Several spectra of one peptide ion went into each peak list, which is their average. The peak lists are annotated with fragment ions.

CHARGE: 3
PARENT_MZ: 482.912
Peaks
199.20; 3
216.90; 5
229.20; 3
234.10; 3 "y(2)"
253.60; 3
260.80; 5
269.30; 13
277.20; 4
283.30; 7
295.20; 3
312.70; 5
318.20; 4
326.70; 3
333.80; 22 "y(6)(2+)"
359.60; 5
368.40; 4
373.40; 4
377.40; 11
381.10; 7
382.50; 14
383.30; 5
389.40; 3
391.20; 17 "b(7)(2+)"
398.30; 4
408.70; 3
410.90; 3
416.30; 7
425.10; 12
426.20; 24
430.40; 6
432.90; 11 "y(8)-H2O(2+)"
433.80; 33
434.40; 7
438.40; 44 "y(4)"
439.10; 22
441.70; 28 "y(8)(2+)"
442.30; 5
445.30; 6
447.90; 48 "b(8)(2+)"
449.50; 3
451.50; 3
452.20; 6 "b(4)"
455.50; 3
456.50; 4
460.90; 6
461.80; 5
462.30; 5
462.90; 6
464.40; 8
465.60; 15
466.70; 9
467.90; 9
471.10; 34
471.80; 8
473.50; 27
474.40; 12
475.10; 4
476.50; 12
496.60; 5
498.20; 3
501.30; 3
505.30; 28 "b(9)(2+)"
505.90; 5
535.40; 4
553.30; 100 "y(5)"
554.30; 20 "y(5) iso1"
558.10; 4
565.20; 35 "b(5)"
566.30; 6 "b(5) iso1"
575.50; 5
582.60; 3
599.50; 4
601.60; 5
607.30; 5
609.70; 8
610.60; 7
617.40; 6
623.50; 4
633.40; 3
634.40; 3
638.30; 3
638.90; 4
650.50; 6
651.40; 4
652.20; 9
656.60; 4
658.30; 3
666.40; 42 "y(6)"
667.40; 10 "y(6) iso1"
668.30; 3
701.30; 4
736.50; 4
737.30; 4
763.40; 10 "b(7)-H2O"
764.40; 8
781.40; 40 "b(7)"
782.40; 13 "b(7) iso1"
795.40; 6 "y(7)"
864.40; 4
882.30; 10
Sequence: NSHLISEIDGFSK
Confidence: confident, 99%
Alternatives: none in contention
PTMs: none | Calculated mass: 1445.7151 Da | Matched intensity: 46% | From protein: Vacuolar transporter chaperone complex subunit 2 (vtc2, O13718) | Residues: 455-467 | Taxon: Schizosaccharomyces pombe

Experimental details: The sample comes from Schizosaccharomyces pombe. Precursor fragmentation: CID. The fragment scans are low resolution (about ±0.5 m/z).